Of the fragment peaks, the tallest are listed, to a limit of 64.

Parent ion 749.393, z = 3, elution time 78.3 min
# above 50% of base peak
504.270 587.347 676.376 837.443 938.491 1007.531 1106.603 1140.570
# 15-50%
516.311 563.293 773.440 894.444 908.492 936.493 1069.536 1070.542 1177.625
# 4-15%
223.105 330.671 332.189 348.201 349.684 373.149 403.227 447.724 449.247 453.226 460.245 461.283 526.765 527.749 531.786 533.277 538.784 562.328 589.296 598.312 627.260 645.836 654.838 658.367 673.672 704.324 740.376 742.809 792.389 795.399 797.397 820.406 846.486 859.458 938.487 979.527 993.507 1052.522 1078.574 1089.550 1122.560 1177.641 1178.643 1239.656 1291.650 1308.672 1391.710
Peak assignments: {"332.19": "y3", "403.23": "y4", "516.31": "y5", "587.35": "y6", "837.44": "y8", "938.49": "y9", "1069.54": "y10", "1140.57": "y11", "1239.66": "y12", "348.20": "b3", "461.28": "b4", "562.33": "b5", "676.38": "b6", "773.44": "b7", "936.49": "b8", "1007.53": "b9", "504.27": "b9^2+", "1106.60": "b10", "1177.64": "b11", "1308.67": "b12", "654.84": "b12^2+", "820.41": "y8-NH3", "1052.52": "y10-NH3", "526.77": "y10-NH3^2+", "1122.56": "y11-H2O", "658.37": "b6-H2O", "460.25": "b8-NH3^2+", "1291.65": "b12-NH3", "645.84": "b12-H2O^2+", "1391.71": "b13-H2O", "740.38": "b14-NH3^2+", "908.49": "a8", "979.53": "a9", "449.25": "PHLT internal", "563.29": "PHLTN internal", "1070.54": "y10 13C", "1178.64": "b11 13C"}
What it could be: {"LPHLTNPYAVAMTSYALANAK": "secure, 99%"}
Mods: none | Calculated monoisotopic mass: 2245.1565 Da | Bond coverage: 15 of 20 | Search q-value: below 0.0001 | Protein match: Complement C3 (A0A674B3H0) | Measured neutral mass: 2245.157 Da

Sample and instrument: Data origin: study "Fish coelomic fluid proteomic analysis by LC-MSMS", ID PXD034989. The digesting enzyme was trypsin. Source instrument: timsTOF Pro.